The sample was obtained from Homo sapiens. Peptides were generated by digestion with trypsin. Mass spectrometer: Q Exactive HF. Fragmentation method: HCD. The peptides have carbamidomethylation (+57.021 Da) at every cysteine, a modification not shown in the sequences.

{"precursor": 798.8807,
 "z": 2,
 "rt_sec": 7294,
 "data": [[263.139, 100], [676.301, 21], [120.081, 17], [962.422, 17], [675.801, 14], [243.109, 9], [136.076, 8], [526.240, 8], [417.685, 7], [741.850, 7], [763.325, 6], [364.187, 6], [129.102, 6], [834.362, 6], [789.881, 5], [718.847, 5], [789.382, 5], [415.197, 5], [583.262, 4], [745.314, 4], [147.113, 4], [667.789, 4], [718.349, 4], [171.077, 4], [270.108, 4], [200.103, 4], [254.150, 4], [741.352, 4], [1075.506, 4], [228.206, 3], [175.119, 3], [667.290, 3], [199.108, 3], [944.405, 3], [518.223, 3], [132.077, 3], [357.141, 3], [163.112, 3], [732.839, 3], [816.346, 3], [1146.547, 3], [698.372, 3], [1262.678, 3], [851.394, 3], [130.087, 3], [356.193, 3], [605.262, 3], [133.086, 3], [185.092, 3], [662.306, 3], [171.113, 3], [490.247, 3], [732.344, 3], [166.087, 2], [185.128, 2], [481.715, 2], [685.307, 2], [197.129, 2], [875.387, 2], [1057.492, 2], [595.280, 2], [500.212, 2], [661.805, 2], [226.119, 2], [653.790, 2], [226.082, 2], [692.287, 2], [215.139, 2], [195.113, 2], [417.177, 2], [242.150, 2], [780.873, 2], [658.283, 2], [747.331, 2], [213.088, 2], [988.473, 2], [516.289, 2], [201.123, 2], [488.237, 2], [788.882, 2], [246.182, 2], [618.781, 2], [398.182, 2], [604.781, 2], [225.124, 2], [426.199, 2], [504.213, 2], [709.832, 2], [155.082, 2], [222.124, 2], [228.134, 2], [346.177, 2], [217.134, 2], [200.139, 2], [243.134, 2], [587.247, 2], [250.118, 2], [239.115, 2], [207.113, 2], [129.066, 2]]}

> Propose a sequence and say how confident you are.
SPGDFTSAAQLASTPF, probability 99%

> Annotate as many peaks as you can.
[(120.081, "immonium F"), (155.082, "internal PG"), (166.087, "y1"), (171.113, "internal TP-CO"), (185.092, "b2"), (185.128, "internal LA"), (199.108, "internal TP"), (200.103, "internal AQ"), (242.150, "internal QL"), (263.139, "y2"), (270.108, "internal PGD"), (346.177, "y3-H2O"), (357.141, "b4"), (364.187, "y3"), (417.177, "internal PGDF"), (504.213, "b5"), (518.223, "internal PGDFT"), (587.247, "b6-H2O"), (605.262, "b6"), (692.287, "b7"), (745.314, "b8-H2O"), (763.325, "b8"), (789.881, "p-H2O 2+"), (816.346, "b9-H2O"), (834.362, "b9"), (944.405, "b10-H2O"), (962.422, "b10"), (1057.492, "b11-H2O"), (1075.506, "b11"), (1146.547, "b12")]

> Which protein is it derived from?
Mitotic checkpoint serine/threonine-protein kinase BUB1 (BUB1, O43683), residues 596 to 611.

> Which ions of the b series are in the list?
b2, b4, b5, b6, b7, b8, b9, b10, b11 and b12.

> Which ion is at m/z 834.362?
At m/z 834.362 the ion is b9, which denotes the first 9 residues (SPGDFTSAA), charge 1+.

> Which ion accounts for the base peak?
That's y2 at m/z 263.139, in other words the last 2 residues (PF), charge 1+.